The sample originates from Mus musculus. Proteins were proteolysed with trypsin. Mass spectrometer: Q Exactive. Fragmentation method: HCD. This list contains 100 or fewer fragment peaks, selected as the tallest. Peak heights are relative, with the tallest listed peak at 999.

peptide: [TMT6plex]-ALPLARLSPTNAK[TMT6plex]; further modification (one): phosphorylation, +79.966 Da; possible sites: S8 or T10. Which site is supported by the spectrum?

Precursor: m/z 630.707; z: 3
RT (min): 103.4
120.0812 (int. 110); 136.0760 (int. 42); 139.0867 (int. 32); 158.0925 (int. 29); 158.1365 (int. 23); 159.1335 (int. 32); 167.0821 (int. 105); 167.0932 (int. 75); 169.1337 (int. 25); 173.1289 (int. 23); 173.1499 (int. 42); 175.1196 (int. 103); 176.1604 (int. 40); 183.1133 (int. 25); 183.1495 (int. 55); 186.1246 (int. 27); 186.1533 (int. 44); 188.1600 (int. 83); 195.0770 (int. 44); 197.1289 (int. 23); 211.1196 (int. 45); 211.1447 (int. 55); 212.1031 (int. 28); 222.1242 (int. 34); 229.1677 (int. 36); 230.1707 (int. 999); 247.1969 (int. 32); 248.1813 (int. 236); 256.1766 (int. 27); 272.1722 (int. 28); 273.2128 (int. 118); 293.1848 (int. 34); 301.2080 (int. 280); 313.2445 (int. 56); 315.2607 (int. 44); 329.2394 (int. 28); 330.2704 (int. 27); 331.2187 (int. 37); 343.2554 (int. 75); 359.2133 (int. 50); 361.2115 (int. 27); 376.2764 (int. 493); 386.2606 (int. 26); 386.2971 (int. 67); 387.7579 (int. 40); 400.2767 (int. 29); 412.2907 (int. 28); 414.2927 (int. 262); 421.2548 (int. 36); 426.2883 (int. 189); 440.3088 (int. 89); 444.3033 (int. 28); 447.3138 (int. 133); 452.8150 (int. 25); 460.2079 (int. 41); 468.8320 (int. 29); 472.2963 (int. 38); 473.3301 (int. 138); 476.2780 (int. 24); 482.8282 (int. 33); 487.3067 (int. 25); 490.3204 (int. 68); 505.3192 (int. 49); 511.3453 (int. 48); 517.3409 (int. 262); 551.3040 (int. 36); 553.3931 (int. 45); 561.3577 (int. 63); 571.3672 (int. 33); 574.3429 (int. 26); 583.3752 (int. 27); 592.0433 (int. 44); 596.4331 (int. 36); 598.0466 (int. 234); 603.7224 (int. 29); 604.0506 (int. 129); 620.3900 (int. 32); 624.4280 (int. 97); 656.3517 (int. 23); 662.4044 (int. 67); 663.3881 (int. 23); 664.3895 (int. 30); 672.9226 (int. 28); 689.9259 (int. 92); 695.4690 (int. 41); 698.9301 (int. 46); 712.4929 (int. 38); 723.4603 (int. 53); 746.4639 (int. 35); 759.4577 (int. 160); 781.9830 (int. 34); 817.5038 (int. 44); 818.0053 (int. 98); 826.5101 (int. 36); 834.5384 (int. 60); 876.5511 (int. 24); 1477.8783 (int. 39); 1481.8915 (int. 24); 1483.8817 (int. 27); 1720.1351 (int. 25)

y4+ at 662.4044 and y5+ at 759.4577 can be explained by S8 but not by T10. The modification resides on S8; written in full, [TMT6plex]-ALPLARLS[Phospho]PTNAK[TMT6plex].

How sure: 99%
Peak labels:
- 230.1707: cleaved tag
- 273.2128: a1+
- 301.2080: b1+
- 376.2764: y1+
- 386.2971: a2+
- 414.2927: b2+
- 426.2883: b6++
- 447.3138: y2+
- 482.8282: b7++
- 511.3453: b3+
- 517.3409: b8-H3PO4++
- 561.3577: y3+
- 596.4331: a4+
- 598.0466: parent-H3PO4+++
- 624.4280: b4+
- 662.4044: y4+
- 689.9259: y11-H3PO4++
- 695.4690: b5+
- 746.4639: y12-H3PO4++
- 759.4577: y5+
- 834.5384: b6-NH3+